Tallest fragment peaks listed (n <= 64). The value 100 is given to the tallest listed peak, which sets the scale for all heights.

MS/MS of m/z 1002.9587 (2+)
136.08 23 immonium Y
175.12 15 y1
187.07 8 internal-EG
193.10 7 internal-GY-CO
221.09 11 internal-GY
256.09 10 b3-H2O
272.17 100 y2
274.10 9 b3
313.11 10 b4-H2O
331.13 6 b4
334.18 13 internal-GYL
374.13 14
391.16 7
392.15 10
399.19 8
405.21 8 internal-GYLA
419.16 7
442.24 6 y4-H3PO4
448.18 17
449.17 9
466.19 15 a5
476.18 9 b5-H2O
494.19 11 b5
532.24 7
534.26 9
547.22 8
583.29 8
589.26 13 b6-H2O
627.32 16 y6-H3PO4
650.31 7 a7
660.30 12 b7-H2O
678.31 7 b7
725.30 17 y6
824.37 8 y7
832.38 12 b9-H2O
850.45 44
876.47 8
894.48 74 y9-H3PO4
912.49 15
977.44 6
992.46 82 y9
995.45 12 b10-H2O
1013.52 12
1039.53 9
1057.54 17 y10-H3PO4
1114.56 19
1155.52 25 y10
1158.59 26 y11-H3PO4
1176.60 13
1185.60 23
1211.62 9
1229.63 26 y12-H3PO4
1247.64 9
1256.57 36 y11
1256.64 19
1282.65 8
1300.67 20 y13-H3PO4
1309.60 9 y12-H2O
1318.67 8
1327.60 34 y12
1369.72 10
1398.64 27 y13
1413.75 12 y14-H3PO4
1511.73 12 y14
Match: GSEGYLAATYPAVGQTS[Phospho]PR, 95%
PTMs: phosphorylation on S17; Formula: C84H130N23O32P; Theoretical neutral mass: 2003.8990 Da; Intensity explained: 71%; Cleavages seen: 12 of 18; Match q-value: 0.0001; Protein: Neurofibromin (Nf1, Q04690); Residues: 2501-2519; Residues whose order the peaks leave open: G1-E3, P11-A12, G14-S17

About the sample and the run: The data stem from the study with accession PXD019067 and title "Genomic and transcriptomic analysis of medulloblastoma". Sample organism: Mus musculus. The sample: material: cerebellar neural progenitor cells (primary culture); extract: phosphopeptides. Peptides were produced with trypsin as the protease. Acquisition instrument: LTQ Orbitrap Elite.